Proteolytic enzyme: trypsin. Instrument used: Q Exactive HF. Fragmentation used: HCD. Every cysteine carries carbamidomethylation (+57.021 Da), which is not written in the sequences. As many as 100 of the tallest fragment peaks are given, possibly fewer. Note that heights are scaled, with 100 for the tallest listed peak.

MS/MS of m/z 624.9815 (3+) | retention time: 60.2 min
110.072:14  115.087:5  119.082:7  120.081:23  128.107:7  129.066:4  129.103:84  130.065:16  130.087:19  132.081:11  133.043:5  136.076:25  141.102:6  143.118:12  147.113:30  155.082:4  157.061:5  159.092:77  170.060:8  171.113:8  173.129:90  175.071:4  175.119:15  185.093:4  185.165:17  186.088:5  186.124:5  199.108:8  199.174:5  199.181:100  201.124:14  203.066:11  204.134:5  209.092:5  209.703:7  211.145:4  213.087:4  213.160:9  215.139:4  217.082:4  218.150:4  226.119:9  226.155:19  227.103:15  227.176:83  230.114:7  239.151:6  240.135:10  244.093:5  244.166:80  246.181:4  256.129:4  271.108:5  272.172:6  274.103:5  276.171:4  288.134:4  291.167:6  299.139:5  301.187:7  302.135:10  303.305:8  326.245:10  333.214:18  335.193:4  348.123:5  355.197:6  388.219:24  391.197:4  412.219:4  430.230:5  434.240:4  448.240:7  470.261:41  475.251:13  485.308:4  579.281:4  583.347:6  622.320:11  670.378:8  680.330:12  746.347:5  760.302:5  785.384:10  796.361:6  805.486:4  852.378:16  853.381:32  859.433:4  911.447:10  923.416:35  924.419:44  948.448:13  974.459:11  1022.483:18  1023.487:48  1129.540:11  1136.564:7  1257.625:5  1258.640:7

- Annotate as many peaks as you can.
  147.113 y(1) +K, 244.166 y(2) +P, 470.261 y(4) +PE, 583.347 y(5) +L, 670.378 y(6) +S, 1129.540 y(10), 1257.625 y(11) +K, 201.124 b(2) +SL, 129.103 y(1)-H2O, 130.087 y(1)-NH3, 226.155 y(2)-H2O, 355.197 y(3)-H2O, 173.129 a(2), 159.092 imm. W

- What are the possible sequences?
  SLWTQKSENESLPEPK (confidence 90%)